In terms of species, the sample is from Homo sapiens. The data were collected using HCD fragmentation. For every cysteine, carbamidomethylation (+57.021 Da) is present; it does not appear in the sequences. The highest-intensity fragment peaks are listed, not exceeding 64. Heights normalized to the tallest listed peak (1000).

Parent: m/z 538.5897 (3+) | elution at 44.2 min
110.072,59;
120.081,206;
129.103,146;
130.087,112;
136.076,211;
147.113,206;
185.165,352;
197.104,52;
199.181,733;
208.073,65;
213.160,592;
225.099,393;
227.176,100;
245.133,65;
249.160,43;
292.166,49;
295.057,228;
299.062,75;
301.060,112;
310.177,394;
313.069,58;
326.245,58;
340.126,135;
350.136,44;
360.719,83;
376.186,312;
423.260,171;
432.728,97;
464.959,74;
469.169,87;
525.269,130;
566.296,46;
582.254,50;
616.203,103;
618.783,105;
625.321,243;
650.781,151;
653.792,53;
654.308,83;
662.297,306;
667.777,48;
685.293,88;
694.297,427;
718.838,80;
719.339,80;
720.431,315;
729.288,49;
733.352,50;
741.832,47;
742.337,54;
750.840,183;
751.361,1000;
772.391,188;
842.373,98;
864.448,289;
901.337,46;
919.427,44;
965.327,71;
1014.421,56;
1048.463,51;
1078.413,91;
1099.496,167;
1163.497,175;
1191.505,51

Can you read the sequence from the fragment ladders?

The precursor is at m/z 538.5897, its charge is 3+, and its neutral mass is 1612.747 Da.

y series | from C-terminus | start H2O + H+ (19.018):
y1 147.113: +128.095 = K
y2 310.177: +163.064 = Y
y3 423.260: +113.083 = L/I
y5 625.321: +202.061 = a mass that would fit A + M, or D + S
y6 772.391: +147.070 = F
y7 919.427: +147.036 = M(+15.99)
y8 1048.463: +129.036 = E
y9 1163.497: +115.034 = D
Last y ion to whole peptide (MH+): 450.26 = a gap, not read here

Here is the b series, read from the N-terminus and starting from a proton (1.007):
b2 227.176: +226.169 = perhaps L/I + L/I
b(n) 566.296: +339.120 = a gap, not read here
b(n) 842.373: +276.077 = a mass that would fit E + M(+15.99)
b(n) 1191.505: +349.132 = a mass that would fit W + Y
MH+ - H2O - last b ion: 404.24 = a gap, not read here

Joining the ladders at b 227.176 and y 1163.497: 224.09 = a mass that would fit H + S

From these steps alone: [226.169 Da][224.09 Da]DEM[Oxidation]F[202.061 Da]LYK. Any L could be I.

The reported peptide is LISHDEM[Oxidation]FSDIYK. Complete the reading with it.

LI accounts for the 226.169 gap (calc. 226.168).
SH accounts for the 224.09 gap (calc. 224.091).
SD accounts for the 202.061 gap (calc. 202.059).
Total: 1612.744 Da calculated, 1612.747 Da from the precursor.

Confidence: 0.99
Identified fragments:
199.181,a2
694.297,y11 2+
310.177,y2
662.297,y11-CH4SO 2+
625.321,y5
136.076,imm Y
147.113,y1
120.081,imm F
772.391,y6
750.840,y12 2+
1163.497,y9
423.260,y3
1099.496,y9-CH4SO
650.781,y10 2+
129.103,y1-H2O
340.126,SHD internal
130.087,y1-NH3
618.783,y10-CH4SO 2+
227.176,b2
842.373,b7
685.293,y11-H2O 2+
469.169,SHDE internal
719.339,y12-CH4SO 2+ isotope
718.838,y12-CH4SO 2+
110.072,imm H
742.337,y12-H2O 2+ isotope
1191.505,b10
1048.463,y8
582.254,y9 2+
292.166,y2-H2O
741.832,y12-H2O 2+
566.296,b5
919.427,y7
350.136,FSD internal